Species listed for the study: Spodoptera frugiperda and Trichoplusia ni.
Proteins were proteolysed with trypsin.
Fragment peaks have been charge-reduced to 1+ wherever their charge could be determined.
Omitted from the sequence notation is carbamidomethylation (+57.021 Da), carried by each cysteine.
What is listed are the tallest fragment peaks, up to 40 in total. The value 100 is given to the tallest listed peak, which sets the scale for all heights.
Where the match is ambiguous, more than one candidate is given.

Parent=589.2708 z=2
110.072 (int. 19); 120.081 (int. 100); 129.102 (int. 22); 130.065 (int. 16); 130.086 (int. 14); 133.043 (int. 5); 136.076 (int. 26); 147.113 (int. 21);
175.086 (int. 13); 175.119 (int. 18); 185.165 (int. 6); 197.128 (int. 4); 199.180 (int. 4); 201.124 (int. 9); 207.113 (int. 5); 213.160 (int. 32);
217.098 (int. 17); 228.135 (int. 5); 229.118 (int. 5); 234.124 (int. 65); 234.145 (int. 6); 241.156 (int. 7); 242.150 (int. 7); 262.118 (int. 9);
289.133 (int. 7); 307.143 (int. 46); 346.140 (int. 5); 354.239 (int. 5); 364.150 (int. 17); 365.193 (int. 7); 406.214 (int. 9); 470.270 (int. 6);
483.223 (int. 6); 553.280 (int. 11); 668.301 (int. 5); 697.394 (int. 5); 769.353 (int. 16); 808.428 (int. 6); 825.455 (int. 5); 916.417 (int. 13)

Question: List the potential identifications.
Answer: NFFTDFVCK
Estimated probability: 0.99

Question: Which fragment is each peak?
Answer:
imm(F)	120.08
a2	234.12
y2	307.14
y1-H2O	129.10
y1	147.11
FTD internal	364.15
y6	769.35
y1-NH3	130.09
y7	916.42
y4	553.28
b2	262.12
y3	406.21
y2-H2O	289.13
imm(C(cam))	133.04
y5	668.30
FTD-H2O internal	346.14

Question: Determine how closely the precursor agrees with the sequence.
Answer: The calculated m/z equals 589.2710; accordingly, the error equals -0.3 ppm.

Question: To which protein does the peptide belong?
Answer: Zinc finger BED domain-containing protein 4 (LOC118264449, A0A9R0EVQ6, Spodoptera frugiperda), residues 149 to 157; number of other genes with the same peptide: 4.

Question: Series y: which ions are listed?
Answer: y1, y2, y3, y4, y5, y6 and y7.